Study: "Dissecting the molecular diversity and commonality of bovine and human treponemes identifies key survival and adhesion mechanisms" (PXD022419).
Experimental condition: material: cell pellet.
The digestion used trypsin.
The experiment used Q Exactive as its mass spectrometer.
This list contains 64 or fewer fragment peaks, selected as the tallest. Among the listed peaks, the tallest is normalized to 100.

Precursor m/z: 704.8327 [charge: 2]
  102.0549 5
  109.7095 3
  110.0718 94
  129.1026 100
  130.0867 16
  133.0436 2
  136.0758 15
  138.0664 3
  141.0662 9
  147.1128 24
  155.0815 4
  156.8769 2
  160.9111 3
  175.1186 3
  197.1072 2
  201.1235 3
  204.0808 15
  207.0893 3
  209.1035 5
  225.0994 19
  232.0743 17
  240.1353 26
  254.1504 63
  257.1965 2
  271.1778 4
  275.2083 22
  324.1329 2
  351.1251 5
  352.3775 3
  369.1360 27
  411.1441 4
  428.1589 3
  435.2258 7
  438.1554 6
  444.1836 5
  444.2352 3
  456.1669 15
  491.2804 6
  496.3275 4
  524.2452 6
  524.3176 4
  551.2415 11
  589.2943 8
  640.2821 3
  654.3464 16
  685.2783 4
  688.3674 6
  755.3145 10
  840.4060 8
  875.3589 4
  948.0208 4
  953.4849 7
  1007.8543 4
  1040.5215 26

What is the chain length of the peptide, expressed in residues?
12 residues.

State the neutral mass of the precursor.
First m/z − 1.00728, then × 2: 1407.651 Da.

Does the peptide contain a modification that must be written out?
Yes, it bears carbamidomethylation on C1.

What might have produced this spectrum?
C[Carbamidomethyl]AHSIADYSEKK
Est. probability: 99%
Other possibilities: none

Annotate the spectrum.
imm(E) at 102.0549; imm(H) at 110.0718; y1-H2O at 129.1026; y1-NH3 at 130.0867; a1 at 133.0436; imm(Y) at 136.0758; y1 at 147.1128; internal SI at 201.1235; a2 at 204.0808; internal AH at 209.1035; internal HS at 225.0994; b2 at 232.0743; y2-H2O at 257.1965; y2 at 275.2083; b3-H2O at 351.1251; b3 at 369.1360; b4-H2O at 438.1554; b4 at 456.1669; y4 at 491.2804; b5-H2O at 551.2415; y10²⁺ at 589.2943; b6 at 640.2821; y5 at 654.3464; b7 at 755.3145; y7 at 840.4060; y8 at 953.4849; y9 at 1040.5215

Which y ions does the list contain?
y1, y2, y4, y5, y7, y8, y9 and y10.

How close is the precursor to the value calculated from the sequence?
By calculation the m/z is 704.8299, which means an error of +4.0 ppm.

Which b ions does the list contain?
b2, b3, b4, b6 and b7.